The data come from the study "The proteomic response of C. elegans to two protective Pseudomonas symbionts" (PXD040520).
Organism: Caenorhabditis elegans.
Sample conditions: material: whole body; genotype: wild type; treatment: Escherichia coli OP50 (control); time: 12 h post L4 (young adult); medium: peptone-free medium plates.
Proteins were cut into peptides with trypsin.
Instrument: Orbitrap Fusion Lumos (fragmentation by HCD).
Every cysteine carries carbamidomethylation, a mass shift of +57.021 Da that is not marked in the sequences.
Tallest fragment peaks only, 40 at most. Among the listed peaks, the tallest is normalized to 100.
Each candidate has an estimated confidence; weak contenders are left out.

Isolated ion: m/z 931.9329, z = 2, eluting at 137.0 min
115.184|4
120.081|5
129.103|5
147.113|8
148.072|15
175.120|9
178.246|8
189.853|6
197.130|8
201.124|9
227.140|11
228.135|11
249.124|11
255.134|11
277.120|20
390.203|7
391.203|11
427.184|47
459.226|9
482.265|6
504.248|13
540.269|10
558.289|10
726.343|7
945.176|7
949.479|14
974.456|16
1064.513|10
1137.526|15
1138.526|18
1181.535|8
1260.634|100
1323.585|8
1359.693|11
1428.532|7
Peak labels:
- 147.113: y1 +K
- 482.265: y4 +STF
- 974.456: y8
- 1137.526: y9 +Y
- 1323.585: y10 +W
- 255.134: b2 +(+26)-VE
- 427.184: b4 +GD
- 540.269: b5 +L
- 726.343: b6 +W
- 129.103: y1-H2O
- 227.140: a2
- 120.081: imm F
- 1138.526: y9 iso1
Best candidate: (+26)-VEGDLWYSNQYSTFK (90%)
PTMs: an acetaldehyde adduct on the N-terminus; Monoisotopic mass: 1861.8523 Da; Precursor mass error: -0.6 ppm; Cleavages seen: 7 of 14; Protein: Fatty acid-binding protein homolog 6 (lbp-6, O01812); Protein positions: 45-59